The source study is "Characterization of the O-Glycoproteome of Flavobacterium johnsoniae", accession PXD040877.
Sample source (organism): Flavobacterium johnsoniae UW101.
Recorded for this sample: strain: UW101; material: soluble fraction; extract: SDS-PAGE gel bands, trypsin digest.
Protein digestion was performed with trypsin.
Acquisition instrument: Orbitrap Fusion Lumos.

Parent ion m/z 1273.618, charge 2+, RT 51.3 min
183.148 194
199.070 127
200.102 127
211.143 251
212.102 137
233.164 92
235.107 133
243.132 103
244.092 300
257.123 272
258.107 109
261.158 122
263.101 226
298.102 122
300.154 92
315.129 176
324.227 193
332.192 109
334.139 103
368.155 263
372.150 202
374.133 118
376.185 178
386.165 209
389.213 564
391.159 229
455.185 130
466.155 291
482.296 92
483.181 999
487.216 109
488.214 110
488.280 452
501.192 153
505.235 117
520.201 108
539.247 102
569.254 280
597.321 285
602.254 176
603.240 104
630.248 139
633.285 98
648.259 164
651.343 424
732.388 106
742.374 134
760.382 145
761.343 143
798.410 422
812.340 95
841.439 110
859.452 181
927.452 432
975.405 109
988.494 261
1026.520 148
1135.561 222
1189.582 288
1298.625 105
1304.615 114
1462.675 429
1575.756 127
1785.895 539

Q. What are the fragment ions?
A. 332.192: y3+ +NAK; 389.213: y4+ +G; 488.280: y5+ +V; 651.343: y6+ +Y; 798.410: y7+ +F; 927.452: y8+ +E; 1026.520: y9+ +V; 1189.582: y10+ +Y; 1304.615: y11+ +D; 1462.675: y13+ +GT; 1575.756: y14+ +L; 1785.895: y16+ +PL; 258.107: b3+ +EGA; 386.165: b4+ +Q; 501.192: b5+ +D; 648.259: b6+ +F; 761.343: b7+ +L; 368.155: b4-H2O+; 483.181: b5-H2O+; 630.248: b6-H2O+; 183.148: int(LP-CO); 200.102: int(AQ); 211.143: int(LP); 233.164: int(FL-CO); 235.107: int(DF-CO); 244.092: int(QD); 257.123: int(GAQ); 261.158: int(FL); 263.101: int(DF); 315.129: int(AQD); 324.227: int(LPL); 372.150: int(GAQD); 376.185: int(DFL); 391.159: int(QDF); 482.296: int(PLLGT); 539.247: int(YVEF); 597.321: int(PLLGTD)

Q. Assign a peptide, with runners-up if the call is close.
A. EGAQDFLPLLGTDYVEFYVGNAK (confidence 99%)

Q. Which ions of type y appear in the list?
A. y3, y4, y5, y6, y7, y8, y9, y10, y11, y13, y14 and y16.

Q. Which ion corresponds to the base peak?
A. m/z 483.181: b5-H2O+, the first 5 residues (EGAQD), charge 1+ after loss of water.

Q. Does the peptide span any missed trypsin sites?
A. Missed cleavages: none.

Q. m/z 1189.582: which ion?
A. You are looking at y10+ at m/z 1189.582, which corresponds to the last 10 residues (YVEFYVGNAK), charge 1+.